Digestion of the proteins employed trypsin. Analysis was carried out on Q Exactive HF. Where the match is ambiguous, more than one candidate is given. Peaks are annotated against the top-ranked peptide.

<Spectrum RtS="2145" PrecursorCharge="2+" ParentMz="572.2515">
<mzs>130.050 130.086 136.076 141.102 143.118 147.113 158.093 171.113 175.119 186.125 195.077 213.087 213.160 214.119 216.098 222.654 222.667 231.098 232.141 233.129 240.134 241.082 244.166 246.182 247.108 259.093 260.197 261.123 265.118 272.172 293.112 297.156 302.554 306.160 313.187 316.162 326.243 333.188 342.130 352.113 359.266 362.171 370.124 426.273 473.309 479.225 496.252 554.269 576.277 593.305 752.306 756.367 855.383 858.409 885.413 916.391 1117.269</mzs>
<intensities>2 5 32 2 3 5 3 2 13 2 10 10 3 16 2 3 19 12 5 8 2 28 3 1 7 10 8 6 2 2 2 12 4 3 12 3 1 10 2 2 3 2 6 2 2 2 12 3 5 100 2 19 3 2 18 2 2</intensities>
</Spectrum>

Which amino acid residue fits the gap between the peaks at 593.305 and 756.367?
Here the gap is 163.062, a match for tyrosine (Y) with its residue mass of 163.063.

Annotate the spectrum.
  175.119 y1 +R
  232.141 y2 +G
  333.188 y3 +T
  496.252 y4 +Y
  593.305 y5 +P
  297.156 y5^2
  756.367 y6 +Y
  885.413 y7 +E
  259.093 b2 +EE
  158.093 y1-17
  316.162 y3-17
  479.225 y4-17
  576.277 y5-17
  241.082 b2-18
  370.124 b3-18
  231.098 a2
  233.129 int YP-28
  247.108 int YT-18
  261.123 int YP
  265.118 int YT
  293.112 int EY
  362.171 int PYT
  136.076 imm Y

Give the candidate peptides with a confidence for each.
EEEYPYTGR, probability 99%

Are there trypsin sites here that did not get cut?
None were missed.

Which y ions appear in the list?
y1, y2, y3, y4, y5, y6 and y7.